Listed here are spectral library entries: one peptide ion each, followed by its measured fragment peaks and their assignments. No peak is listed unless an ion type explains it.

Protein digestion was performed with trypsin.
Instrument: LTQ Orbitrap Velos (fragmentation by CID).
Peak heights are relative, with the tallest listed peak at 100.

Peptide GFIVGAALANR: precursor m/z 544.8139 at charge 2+
175.119,4 y1
177.102,6 a2
205.097,5 b2
272.135,7 y2-NH3
289.161,55 y2
318.181,37 b3
342.187,2 y3-H2O
343.172,3 y3-NH3
360.198,77 y3
386.227,6 y8++
389.254,11 a4
417.249,58 b4
442.768,20 y9++
473.283,48 y4
474.273,19 b5
527.295,25 b6-H2O
598.329,3 b7-H2O
615.357,20 y6
616.346,42 b7
655.355,3 y7-NH3
672.378,100 y7
711.412,2 b8-H2O
729.428,64 b8
754.420,2 y8-NH3
771.446,46 y8
800.466,50 b9
884.527,4 y9
914.508,6 b10
How sure: 0.99

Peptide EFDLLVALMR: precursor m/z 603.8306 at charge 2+
175.120,2 y1
249.121,2 a2
259.107,2 b2-H2O
277.117,2 b2
306.159,41 y2
374.134,4 b3-H2O
392.146,2 b3
419.244,40 y3
487.219,59 b4-H2O
490.281,100 y4
505.230,8 b4
589.350,73 y5
618.313,15 b5
699.371,54 b6-H2O
702.433,35 y6
717.382,20 b6
770.408,24 b7-H2O
788.422,16 b7
815.519,4 y7
883.494,18 b8-H2O
901.501,12 b8
930.544,10 y8
1014.535,5 b9-H2O
1032.540,5 b9
How sure: 0.99